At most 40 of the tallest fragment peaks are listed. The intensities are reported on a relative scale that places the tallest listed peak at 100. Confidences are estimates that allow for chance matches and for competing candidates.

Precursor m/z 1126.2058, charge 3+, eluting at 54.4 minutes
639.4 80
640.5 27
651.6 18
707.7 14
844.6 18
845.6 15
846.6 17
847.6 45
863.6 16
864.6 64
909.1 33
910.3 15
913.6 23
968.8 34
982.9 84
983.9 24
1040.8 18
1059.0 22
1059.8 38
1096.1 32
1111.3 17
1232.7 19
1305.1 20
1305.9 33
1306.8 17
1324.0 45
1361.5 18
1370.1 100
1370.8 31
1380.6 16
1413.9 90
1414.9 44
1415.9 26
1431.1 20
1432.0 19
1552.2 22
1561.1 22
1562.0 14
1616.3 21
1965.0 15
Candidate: SDSNLTNPIKAFFHDEFPEQYQEPPGLQK
Confidence in the match: probable, 90%
Calculated mass: 3375.6048 Da
Bond coverage: 10 of 28
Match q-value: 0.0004
Protein: Uncharacterized oxidoreductase YhxD (yhxD, P40398)
Observed mass: 3375.596 Da
Stretches of unproven order: S1-D2, S3-L5, N7-D15, P18-Q20, Y21-Q22, P24-L27, Q28-K29
Fragment annotation:
1370.1  b23(2+)
1413.9  y12
982.9  b17(2+)
639.4  y6
1414.9  y12+i
1059.8  y9
909.1  b16(2+)
640.5  y6+i
913.6  b23(3+)
1059.0  y27(3+)
1552.2  b27(2+)
1561.1  y13
1305.1  b22(2+)
1431.1  y24(2+)
844.6  b15(2+)
1380.6  y23(2+)
707.7  y12(2+)
1562.0  y13+i

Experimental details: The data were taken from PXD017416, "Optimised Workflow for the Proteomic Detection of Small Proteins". The sample was prepared from Bacillus subtilis subsp. subtilis str. 168. Conditions of this sample: strain: 168 trp+; material: cells (intracellular proteins); extract: Arg-C digest; method: LTQ Orbitrap Elite, CID. Fragmentation = CID. Fragment m/z values are accurate only to about 0.5.